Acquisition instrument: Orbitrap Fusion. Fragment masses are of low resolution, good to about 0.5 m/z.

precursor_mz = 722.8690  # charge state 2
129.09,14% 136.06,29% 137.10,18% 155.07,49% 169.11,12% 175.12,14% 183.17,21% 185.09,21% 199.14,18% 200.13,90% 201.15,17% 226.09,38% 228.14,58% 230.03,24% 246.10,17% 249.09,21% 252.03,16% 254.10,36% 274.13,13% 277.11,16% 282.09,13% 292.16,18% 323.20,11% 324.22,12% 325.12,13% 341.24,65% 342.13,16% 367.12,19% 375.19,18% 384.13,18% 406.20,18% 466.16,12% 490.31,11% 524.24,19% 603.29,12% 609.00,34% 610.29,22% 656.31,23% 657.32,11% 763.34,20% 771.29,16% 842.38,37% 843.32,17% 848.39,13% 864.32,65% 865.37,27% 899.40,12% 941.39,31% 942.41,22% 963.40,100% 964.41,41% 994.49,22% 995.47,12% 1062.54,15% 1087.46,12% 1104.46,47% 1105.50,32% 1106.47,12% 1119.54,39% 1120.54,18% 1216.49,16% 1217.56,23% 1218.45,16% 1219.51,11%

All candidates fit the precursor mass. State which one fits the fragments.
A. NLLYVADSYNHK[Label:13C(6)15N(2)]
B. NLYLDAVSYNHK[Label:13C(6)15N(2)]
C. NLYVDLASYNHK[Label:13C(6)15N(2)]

A fits best.

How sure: confident
Fragment annotation: a2 (200.13) | b3 (341.24) | b2 (228.14) | y1 (155.07) | y9 (1104.46) | y7 (842.38) | y9 13C (1105.50) | y8 (941.39) | imm(Y) (136.06) | y10 (1217.56) | y5 (656.31) | y8 13C (942.41) | y2 (292.16) | y3 (406.20) | y7 13C (843.32) | y6 (771.29) | y10 13C (1218.45) | a8 (848.39) | y2-H2O (274.13) | b5 (603.29) | b3-NH3 (324.22) | y9-NH3 (1087.46) | b3-H2O (323.20)